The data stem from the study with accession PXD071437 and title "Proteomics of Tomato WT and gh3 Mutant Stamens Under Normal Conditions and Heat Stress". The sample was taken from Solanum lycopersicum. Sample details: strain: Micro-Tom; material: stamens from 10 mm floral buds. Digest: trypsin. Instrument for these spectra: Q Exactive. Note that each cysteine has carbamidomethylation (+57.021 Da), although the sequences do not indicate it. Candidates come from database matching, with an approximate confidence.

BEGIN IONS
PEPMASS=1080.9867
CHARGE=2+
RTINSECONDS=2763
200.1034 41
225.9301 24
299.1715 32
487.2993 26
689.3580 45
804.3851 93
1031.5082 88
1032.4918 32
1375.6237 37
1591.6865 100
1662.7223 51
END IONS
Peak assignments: 487.2993 y(4), 689.3580 y(6), 804.3851 y(7), 1031.5082 y(10), 1591.6865 y(15), 1662.7223 y(16), 299.1715 b(3), 200.1034 int. AQ
Best candidate: VAQAEATDNDDGGIDSDLQAR, 0.90
Modified residues: none
Formula: C85H137N27O39
Mass error: +1.0 ppm
Intensity explained: 84%
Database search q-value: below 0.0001
Protein: Charged multivesicular body protein 2a (LOC101247586, A0A3Q7J3W0)
Residues: 196-216
Organism: Solanum lycopersicum
Precursor neutral mass: 2159.959 Da
Residues the ladder does not order: V1-Q3, A4-E5, T7-D11, G12-I14, S16-D17, L18-R21